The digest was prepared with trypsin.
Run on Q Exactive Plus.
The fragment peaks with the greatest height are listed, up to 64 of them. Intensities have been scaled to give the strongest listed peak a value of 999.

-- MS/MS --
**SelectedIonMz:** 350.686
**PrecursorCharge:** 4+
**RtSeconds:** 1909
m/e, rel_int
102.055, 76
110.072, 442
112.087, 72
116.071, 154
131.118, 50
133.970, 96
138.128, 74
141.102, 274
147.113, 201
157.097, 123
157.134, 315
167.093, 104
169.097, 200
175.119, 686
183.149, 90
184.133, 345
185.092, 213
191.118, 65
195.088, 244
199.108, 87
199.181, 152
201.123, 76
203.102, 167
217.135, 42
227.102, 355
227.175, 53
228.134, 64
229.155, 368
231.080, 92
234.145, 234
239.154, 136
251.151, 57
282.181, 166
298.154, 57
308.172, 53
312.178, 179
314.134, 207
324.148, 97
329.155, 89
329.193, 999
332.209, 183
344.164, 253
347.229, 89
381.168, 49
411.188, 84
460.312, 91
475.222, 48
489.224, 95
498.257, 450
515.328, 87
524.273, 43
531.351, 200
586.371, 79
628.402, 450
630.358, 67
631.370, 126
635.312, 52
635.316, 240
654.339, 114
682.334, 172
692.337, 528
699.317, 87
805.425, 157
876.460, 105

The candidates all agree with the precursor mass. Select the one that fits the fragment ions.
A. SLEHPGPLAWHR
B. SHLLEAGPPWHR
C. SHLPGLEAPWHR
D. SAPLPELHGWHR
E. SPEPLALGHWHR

Choose E, SPEPLALGHWHR. Tally of matched b and y ions: 5 for A, 6 for B, 6 for C, 5 for D and 11 for E.

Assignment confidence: 0.99
Explained peaks: 175.119 (y(1)); 312.178 (y(2)); 498.257 (y(3)); 635.316 (y(4)); 692.337 (y(5)); 805.425 (y(6)); 876.460 (y(7)); 185.092 (b(2)); 314.134 (b(3)); 411.188 (b(4)); 524.273 (b(5)); 157.097 (a(2)); 282.181 (internal-PLA); 308.172 (internal-LGH); 381.168 (internal-GHW); 102.055 (immonium E); 110.072 (immonium H); 112.087 (immonium R-NH3)